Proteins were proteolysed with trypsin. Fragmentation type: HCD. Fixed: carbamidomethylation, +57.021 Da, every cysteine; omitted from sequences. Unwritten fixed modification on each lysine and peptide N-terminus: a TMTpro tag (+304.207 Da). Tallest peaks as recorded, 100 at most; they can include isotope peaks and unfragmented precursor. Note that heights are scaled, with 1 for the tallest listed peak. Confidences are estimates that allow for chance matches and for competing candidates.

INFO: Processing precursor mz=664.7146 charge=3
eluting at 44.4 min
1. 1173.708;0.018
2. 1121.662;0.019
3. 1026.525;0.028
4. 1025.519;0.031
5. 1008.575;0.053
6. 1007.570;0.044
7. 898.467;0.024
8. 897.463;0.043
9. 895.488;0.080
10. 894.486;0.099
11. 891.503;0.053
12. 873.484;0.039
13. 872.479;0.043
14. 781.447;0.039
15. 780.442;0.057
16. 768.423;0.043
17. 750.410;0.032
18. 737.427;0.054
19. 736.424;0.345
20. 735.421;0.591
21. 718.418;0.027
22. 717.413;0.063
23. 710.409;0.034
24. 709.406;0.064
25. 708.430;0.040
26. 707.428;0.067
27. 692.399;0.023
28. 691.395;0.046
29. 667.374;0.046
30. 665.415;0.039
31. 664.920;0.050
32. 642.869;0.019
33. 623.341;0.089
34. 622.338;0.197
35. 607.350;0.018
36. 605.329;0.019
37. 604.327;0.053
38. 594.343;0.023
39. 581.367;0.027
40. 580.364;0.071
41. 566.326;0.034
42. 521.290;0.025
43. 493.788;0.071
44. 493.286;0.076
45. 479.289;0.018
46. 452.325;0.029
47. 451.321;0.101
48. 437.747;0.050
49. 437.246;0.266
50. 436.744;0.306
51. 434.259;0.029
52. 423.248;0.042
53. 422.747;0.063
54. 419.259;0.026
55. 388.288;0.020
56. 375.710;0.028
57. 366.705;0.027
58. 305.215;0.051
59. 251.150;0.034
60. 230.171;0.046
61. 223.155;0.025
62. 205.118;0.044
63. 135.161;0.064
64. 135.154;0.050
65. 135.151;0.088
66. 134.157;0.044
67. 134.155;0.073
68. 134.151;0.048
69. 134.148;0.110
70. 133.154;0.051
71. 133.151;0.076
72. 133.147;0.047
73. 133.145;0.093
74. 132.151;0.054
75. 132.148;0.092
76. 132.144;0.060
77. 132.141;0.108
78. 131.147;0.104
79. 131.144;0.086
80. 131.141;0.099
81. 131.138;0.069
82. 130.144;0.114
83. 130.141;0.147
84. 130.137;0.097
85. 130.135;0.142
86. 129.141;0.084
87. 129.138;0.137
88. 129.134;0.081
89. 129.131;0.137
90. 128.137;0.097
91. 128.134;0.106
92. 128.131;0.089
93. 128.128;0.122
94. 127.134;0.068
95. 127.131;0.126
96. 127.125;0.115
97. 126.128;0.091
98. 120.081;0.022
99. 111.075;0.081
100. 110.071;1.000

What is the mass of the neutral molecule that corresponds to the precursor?
Multiplying (m/z − 1.00728) by 3 gives a neutral mass of 1991.122 Da.

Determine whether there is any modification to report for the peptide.
Modifications to report: none.

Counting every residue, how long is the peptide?
It contains 12 residues.

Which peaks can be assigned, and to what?
451.321 is y1 +K, 580.364 is y2 +E, 709.406 is y3 +E, 780.442 is y4 +A, 894.486 is y5 +N, 1007.570 is y6 +I, 434.259 is b1 +E, 521.290 is b2 +S, 622.338 is b3 +T, 735.421 is b4 +L, 872.479 is b5 +H, 436.744 is b5^2+, 493.286 is b6^2+ +L, 691.395 is y3-H2O, 604.327 is b3-H2O, 717.413 is b4-H2O, 594.343 is a3, 707.428 is a4, 223.155 is int LH-CO, 251.150 is int LH, 110.071 is immonium H, 305.215 is intact tag, 126.128 is reporter ion, 127.125 is reporter ion, 127.131 is reporter ion, 127.134 is reporter ion, 128.128 is reporter ion, 128.131 is reporter ion, 128.134 is reporter ion, 128.137 is reporter ion, 129.131 is reporter ion, 129.134 is reporter ion, 129.138 is reporter ion, 129.141 is reporter ion, 130.135 is reporter ion, 130.137 is reporter ion, 130.141 is reporter ion, 130.144 is reporter ion, 131.138 is reporter ion, 131.141 is reporter ion, 131.144 is reporter ion, 131.147 is reporter ion, 132.141 is reporter ion, 132.144 is reporter ion, 132.148 is reporter ion, 132.151 is reporter ion, 133.145 is reporter ion, 133.147 is reporter ion, 133.151 is reporter ion, 133.154 is reporter ion, 134.148 is reporter ion, 134.151 is reporter ion, 134.155 is reporter ion, 134.157 is reporter ion, 135.151 is reporter ion, 135.154 is reporter ion, 135.161 is reporter ion, 111.075 is immonium H 13C, 437.246 is b5^2+ 13C, 437.747 is b5^2+ 13C2, 452.325 is y1 13C, 493.788 is b6^2+ 13C, 581.367 is y2 13C, 605.329 is b3-H2O 13C, 623.341 is b3 13C, 692.399 is y3-H2O 13C, 708.430 is a4 13C, 710.409 is y3 13C, 718.418 is b4-H2O 13C, 736.424 is b4 13C, 737.427 is b4 13C2, 781.447 is y4 13C, 873.484 is b5 13C, 895.488 is y5 13C, 1008.575 is y6 13C

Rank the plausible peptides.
{"ESTLHLINAEEK": "99%"}

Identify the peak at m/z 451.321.
m/z 451.321 represents y1, namely the last residue (K), charge 1+.

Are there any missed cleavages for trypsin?
No, none.

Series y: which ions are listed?
y1, y2, y3, y4, y5 and y6.

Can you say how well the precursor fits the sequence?
The m/z calculates to 664.7134, so the error is +1.8 ppm.